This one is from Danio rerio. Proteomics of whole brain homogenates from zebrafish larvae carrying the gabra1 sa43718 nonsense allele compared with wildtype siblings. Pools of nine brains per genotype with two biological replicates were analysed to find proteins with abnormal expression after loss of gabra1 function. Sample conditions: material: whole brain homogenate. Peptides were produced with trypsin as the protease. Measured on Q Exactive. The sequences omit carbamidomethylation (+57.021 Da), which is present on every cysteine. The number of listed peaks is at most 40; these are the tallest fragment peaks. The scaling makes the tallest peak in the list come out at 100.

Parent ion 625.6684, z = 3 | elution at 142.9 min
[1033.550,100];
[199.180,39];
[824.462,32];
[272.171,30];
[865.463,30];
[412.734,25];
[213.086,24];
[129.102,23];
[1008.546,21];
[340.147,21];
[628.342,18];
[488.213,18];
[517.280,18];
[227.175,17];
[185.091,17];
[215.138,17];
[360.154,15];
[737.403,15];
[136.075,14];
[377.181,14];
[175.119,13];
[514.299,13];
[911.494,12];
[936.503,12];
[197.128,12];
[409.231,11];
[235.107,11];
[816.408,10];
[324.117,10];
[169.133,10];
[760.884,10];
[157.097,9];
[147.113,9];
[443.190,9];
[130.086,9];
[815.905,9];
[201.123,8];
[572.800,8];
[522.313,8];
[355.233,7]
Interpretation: LLQPDFQPAGASQLHPR
P(correct): 0.99
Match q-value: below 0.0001
Source protein: Dynactin subunit 4 (dctn4, Q561T8)
Location: 256-272
Taxon: Danio rerio
Observed mass: 1873.983 Da
Order taken from the database: P4-Q7, G10-A11, S12-Q13
Annotation: y1 (175.119) | y2 (272.171) | y3 (409.231) | y4 (522.313) | y6 (737.403) | y8 (865.463) | y9 (936.503) | y10 (1033.550) | y10²⁺ (517.280) | y14²⁺ (760.884) | b2 (227.175) | b3 (355.233) | y11-NH3²⁺ (572.800) | y15-H2O²⁺ (815.905) | a2 (199.180) | internal PD-CO (185.091) | internal PD (213.086) | internal PDF (360.154) | internal QPDF (488.213) | y15-H2O²⁺+i (816.408)
Probable co-eluting peptide: ELPSPVNPELR/2 at m/z 625.84, with y4 (514.299) | y5 (628.342) | y7 (824.462) | y8 (911.494) | y9 (1008.546)